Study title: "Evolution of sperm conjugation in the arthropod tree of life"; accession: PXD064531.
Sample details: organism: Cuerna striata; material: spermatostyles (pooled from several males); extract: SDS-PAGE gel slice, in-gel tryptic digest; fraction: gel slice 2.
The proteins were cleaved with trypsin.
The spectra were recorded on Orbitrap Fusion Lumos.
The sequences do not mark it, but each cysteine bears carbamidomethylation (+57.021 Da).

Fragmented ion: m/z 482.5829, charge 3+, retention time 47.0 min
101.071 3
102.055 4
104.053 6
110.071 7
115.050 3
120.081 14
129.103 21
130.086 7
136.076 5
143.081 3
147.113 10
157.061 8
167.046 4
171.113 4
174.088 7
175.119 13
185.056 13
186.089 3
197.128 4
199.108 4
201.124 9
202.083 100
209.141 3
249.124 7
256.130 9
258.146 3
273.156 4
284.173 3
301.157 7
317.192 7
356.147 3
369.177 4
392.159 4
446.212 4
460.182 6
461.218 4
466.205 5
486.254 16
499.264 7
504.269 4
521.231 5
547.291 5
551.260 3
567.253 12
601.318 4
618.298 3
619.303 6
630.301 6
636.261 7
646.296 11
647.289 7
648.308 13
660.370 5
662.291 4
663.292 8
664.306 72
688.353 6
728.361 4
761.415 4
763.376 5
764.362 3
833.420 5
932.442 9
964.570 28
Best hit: SGQIKPAMEDIEK - 0.90
Share of listed intensity explained: 15%
Cleavages seen: 4 of 12
From protein: Uncharacterized protein (g.30735, A0A1B6FGM1)
Protein positions: 94-106
Precursor neutral mass: 1444.727 Da
Stretches of unproven order: S1-K5, P6-A7, M8-E9, D10-E12
Fragment assignments: 101.071 [Imm-Q], 102.055 [Imm-E], 104.053 [Imm-M], 129.103 [y1-H2O], 130.086 [y1-NH3], 147.113 [y1], 258.146 [y2-H2O], 369.177 [b4-NH3], 486.254 [y4-H2O], 504.269 [y4], 764.362 [y6], 932.442 [y8]